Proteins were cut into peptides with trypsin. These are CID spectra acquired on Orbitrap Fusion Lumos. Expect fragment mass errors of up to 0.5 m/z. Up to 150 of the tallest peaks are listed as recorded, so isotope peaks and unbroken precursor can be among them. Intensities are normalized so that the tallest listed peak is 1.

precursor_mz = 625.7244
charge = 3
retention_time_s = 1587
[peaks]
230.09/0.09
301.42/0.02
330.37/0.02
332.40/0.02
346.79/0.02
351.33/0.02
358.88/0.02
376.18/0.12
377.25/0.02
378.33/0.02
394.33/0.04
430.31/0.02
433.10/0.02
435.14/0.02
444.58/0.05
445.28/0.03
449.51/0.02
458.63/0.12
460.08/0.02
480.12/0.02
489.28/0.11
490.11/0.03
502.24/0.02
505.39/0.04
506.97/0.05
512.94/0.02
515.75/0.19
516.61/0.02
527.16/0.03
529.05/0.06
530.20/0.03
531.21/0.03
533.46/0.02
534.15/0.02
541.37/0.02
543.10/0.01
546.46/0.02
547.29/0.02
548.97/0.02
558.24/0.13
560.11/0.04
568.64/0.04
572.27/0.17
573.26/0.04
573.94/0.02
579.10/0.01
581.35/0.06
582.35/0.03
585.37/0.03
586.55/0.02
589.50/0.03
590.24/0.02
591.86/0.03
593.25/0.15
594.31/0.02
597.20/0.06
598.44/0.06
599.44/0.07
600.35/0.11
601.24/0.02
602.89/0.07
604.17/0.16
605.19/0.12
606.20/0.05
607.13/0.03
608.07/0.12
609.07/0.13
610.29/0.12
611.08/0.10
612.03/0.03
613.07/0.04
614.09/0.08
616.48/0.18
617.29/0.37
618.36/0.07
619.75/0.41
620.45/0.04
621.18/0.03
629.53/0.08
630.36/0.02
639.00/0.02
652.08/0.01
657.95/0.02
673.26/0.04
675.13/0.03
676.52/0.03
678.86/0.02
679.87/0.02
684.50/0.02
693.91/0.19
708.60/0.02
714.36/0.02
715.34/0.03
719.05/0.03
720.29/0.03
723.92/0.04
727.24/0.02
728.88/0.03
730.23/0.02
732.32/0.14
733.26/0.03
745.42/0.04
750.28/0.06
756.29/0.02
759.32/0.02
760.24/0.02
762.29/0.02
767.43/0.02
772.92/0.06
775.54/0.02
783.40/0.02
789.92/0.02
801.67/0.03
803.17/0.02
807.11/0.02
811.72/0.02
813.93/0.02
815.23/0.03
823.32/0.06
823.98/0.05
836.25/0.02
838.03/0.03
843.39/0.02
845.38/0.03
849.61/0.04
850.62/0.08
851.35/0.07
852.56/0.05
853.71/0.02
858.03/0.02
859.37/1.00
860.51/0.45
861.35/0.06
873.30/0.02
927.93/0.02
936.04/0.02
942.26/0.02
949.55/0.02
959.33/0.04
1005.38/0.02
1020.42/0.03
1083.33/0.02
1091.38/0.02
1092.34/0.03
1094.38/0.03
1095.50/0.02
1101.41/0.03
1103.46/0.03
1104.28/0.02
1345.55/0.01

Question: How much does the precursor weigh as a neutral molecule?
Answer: It is 1874.151 Da, since (m/z − 1.00728) × 3 gives that value.

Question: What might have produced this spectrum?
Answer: (+229.16)-TVK(+229.16)ENLDQLK(+229.16), confident, 99%

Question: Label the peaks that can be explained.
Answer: 376.18 [y1], 377.25 [y1 isotope], 430.31 [b2], 458.63 [b4 2+], 489.28 [y2], 490.11 [y2 isotope], 515.75 [b5 2+ or y9 3+], 572.27 [b6 2+], 600.35 [y3-NH3], 601.24 [y3-NH3 isotope], 617.29 [y3], 618.36 [y3 isotope], 619.75 [p-H2O 3+], 693.91 [b8 2+], 732.32 [y4], 733.26 [y4 isotope], 772.92 [y9 2+], 845.38 [y5], 959.33 [y6]

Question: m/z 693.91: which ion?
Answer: m/z 693.91: b8 2+, the first 8 residues (TVKENLDQ), charge 2+.

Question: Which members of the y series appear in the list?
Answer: y1, y2, y3, y4, y5, y6 and y9.